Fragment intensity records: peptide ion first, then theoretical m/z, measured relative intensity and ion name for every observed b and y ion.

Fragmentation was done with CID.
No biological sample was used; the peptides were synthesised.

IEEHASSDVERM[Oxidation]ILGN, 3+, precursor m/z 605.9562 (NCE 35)
    190.082; 4 <y2>
    243.134; 1 <b2>
    255.121; 1 <b4 2+>
    303.166; 4 <y3>
    334.156; 1 <b6 2+>
    360.197; 1 <y6 2+>
    372.177; 1 <b3>
    416.250; 1 <y4>
    424.718; 1 <y7 2+>
    435.185; 1 <b8 2+>
    474.253; 3 <y8 2+>
    484.720; 1 <b9 2+>
    509.235; 1 <b4>
    549.241; 2 <b10 2+>
    563.286; 3 <y5>
    575.282; 1 <y10 2+>
    580.273; 1 <b5>
    627.291; 2 <b11 2+>
    654.317; 1 <y12 2+>
    667.305; 1 <b6>
    700.809; 3 <b12 2+>
    719.387; 1 <y6>
    754.337; 1 <b7>
    757.351; 44 <b13 2+>
    787.367; 4 <y14 2+>
    813.893; 100 <b14 2+>
    842.404; 35 <b15 2+>
    848.429; 1 <y7>
    869.364; 1 <b8>
    947.498; 1 <y8>
    968.432; 1 <b9>
    1062.525; 1 <y9>
    1097.475; 1 <b10>
    1253.576; 1 <b11>
    1400.611; 1 <b12>

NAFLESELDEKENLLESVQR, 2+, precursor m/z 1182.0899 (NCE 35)
    333.156; 4 <b3>
    402.246; 4 <y3>
    446.240; 4 <b4>
    489.278; 40 <y4>
    575.282; 9 <b5>
    608.338; 2 <y10 2+>
    618.321; 30 <y5>
    662.314; 4 <b6>
    703.328; 2 <b12 2+>
    730.373; 4 <y12 2+>
    731.405; 41 <y6>
    760.349; 2 <b13 2+>
    786.915; 2 <y13 2+>
    791.357; 11 <b7>
    844.489; 18 <y7>
    851.436; 2 <y14 2+>
    894.952; 25 <y15 2+>
    904.441; 11 <b8>
    937.955; 1 <b16 2+>
    958.532; 66 <y8>
    959.474; 44 <y16 2+>
    1016.016; 31 <y17 2+>
    1019.468; 21 <b9>
    1031.005; 1 <b18 2+>
    1087.574; 79 <y9>
    1089.550; 49 <y18 2+>
    1125.068; 16 <y19 2+>
    1148.511; 13 <b10>
    1215.669; 59 <y10>
    1276.606; 5 <b11>
    1344.712; 100 <y11>
    1405.648; 24 <b12>
    1459.739; 62 <y12>
    1519.691; 10 <b13>
    1572.823; 44 <y13>
    1632.775; 11 <b14>
    1701.865; 17 <y14>
    1745.859; 9 <b15>
    1788.897; 27 <y15>
    1874.902; 14 <b16>
    1917.940; 12 <y16>
    1961.934; 2 <b17>

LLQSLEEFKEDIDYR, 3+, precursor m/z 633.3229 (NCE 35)
    227.108; 8 <y3 2+>
    227.175; 8 <b2>
    283.650; 1 <y4 2+>
    338.182; 11 <y2>
    341.164; 1 <y5 2+>
    355.234; 4 <b3>
    442.266; 2 <b4>
    453.209; 4 <y3>
    469.733; 3 <y7 2+>
    543.267; 5 <y8 2+>
    555.350; 3 <b5>
    566.293; 4 <y4>
    607.788; 3 <y9 2+>
    609.324; 3 <b10 2+>
    666.838; 4 <b11 2+>
    672.309; 13 <y10 2+>
    681.320; 3 <y5>
    684.393; 2 <b6>
    723.380; 3 <b12 2+>
    728.851; 8 <y11 2+>
    772.367; 41 <y12 2+>
    780.893; 6 <b13 2+>
    810.363; 5 <y6>
    813.435; 2 <b7>
    836.397; 100 <y13 2+>
    862.425; 1 <b14 2+>
    892.939; 9 <y14 2+>
    938.458; 1 <y7>
    960.504; 2 <b8>
    1085.526; 1 <y8>
    1088.599; 1 <b9>
    1214.569; 1 <y9>
    1217.641; 1 <b10>
    1332.668; 1 <b11>

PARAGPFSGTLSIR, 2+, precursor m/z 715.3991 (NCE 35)
    288.203; 5 <y2>
    325.198; 29 <b3>
    349.193; 2 <b7 2+>
    367.214; 2 <y7 2+>
    375.235; 9 <y3>
    396.235; 7 <b4>
    421.219; 2 <b9 2+>
    440.748; 3 <y8 2+>
    453.257; 11 <b5>
    471.743; 11 <b10 2+>
    488.319; 15 <y4>
    489.274; 8 <y9 2+>
    528.285; 7 <b11 2+>
    550.310; 7 <b6>
    571.801; 10 <b12 2+>
    589.367; 7 <y5>
    628.343; 8 <b13 2+>
    631.354; 27 <y12 2+>
    646.388; 25 <y6>
    666.873; 15 <y13 2+>
    697.378; 69 <b7>
    733.420; 19 <y7>
    784.410; 11 <b8>
    841.432; 9 <b9>
    880.489; 9 <y8>
    942.479; 12 <b10>
    977.541; 54 <y9>
    1034.563; 72 <y10>
    1055.563; 26 <b11>
    1105.600; 100 <y11>
    1142.595; 19 <b12>
    1255.679; 46 <b13>
    1261.701; 1 <y12>
    1332.738; 1 <y13>